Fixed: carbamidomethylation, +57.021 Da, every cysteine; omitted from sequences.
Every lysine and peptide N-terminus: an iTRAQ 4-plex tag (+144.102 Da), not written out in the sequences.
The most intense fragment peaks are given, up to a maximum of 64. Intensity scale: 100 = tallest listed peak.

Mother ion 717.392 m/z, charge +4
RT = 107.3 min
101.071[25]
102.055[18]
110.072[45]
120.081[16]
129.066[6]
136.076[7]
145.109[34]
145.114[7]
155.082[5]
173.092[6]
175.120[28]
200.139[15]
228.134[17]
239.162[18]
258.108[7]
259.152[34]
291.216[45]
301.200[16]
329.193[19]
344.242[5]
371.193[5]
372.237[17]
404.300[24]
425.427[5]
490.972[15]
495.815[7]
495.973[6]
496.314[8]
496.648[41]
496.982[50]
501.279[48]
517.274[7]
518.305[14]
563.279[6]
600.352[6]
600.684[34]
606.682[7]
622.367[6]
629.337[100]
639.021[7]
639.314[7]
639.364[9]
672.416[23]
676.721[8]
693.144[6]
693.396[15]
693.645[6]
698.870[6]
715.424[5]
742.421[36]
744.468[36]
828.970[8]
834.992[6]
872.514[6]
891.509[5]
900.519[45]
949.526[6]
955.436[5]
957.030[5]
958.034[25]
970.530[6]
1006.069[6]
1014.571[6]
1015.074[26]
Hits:
1. NLEQILNGGES[Phospho]PKQKGQEIK - confident
Modified residues: phosphorylation on S11
Matched intensity: 56%
Bond coverage: 9 of 19
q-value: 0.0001
From protein: Striatin-3 (Strn3, Q9ERG2)
Measured neutral mass: 2865.539 Da
Fragment matches:
101.071[25] Q immonium
102.055[18] E immonium
110.072[45] ?
120.081[16] ?
129.066[6] ?
136.076[7] ?
145.109[34] whole tag
145.114[7] ?
155.082[5] ?
173.092[6] ?
175.120[28] ?
200.139[15] internal LN-CO
228.134[17] internal LN
239.162[18] ?
258.108[7] internal EQ
259.152[34] b1
291.216[45] y1
301.200[16] ?
329.193[19] ?
344.242[5] a2
371.193[5] internal LEQ
372.237[17] b2
404.300[24] y2
425.427[5] ?
490.972[15] ?
495.815[7] y6(2+)
495.973[6] ?
496.314[8] y6(2+) 13C
496.648[41] y9(3+)
496.982[50] y9(3+) 13C
501.279[48] b3
517.274[7] ?
518.305[14] ?
563.279[6] ?
600.352[6] ?
600.684[34] ?
606.682[7] ?
622.367[6] ?
629.337[100] b4
639.021[7] ?
639.314[7] ?
639.364[9] ?
672.416[23] ?
676.721[8] ?
693.144[6] ?
693.396[15] ?
693.645[6] ?
698.870[6] ?
715.424[5] ?
742.421[36] b5
744.468[36] y9(2+)
828.970[8] ?
834.992[6] ?
872.514[6] ?
891.509[5] ?
900.519[45] y13-H3PO4(2+)
949.526[6] ?
955.436[5] ?
957.030[5] ?
958.034[25] ?
970.530[6] ?
1006.069[6] ?
1014.571[6] ?
1015.074[26] ?

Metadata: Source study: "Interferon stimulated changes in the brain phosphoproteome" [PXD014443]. The sample derives from Mus musculus. The sample: material: primary astrocytes; extract: singly phosphorylated peptides; fraction: 2. Proteins were digested with trypsin. The mass spectrometer was Q Exactive.